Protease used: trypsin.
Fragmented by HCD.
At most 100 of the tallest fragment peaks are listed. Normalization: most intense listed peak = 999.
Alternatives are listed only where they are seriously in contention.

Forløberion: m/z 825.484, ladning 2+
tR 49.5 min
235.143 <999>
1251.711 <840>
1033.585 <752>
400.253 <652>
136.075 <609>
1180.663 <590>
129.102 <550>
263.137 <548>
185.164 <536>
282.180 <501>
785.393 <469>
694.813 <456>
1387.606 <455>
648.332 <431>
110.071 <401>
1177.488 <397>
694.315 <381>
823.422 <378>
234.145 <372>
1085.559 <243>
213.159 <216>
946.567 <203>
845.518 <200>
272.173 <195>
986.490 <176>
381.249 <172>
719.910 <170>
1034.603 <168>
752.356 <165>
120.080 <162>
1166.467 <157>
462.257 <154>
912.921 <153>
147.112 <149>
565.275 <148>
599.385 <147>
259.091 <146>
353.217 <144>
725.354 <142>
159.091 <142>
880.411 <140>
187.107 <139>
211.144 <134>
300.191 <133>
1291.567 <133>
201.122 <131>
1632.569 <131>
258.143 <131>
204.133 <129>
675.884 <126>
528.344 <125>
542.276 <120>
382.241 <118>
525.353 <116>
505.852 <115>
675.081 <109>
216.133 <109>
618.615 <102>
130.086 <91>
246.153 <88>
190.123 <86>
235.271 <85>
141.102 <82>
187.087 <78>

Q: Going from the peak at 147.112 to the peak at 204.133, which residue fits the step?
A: Spacing 57.021 -> glycine (G), residue mass 57.021.

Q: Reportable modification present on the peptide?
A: No reportable modification.

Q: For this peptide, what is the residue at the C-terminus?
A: Lysine (K).

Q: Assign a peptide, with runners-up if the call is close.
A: LVSVAFSTFVAKPVGK (99%)

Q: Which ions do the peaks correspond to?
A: 120.080 is imm. F, 129.102 is y1-H2O, 130.086 is y1-NH3, 147.112 is y1, 185.164 is a2, 187.107 is y2-NH3, 204.133 is y2, 213.159 is b2, 258.143 is internal SVA, 282.180 is b3-H2O, 300.191 is b3, 381.249 is b4-H2O, 382.241 is y4-H2O, 400.253 is y4, 528.344 is y5, 599.385 is y6, 675.884 is y13++, 845.518 is y8, 946.567 is y9, 1033.585 is y10, 1180.663 is y11, 1251.711 is y12

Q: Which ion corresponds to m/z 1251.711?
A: Assignment for m/z 1251.711: y12, i.e. the last 12 residues (AFSTFVAKPVGK), charge 1+.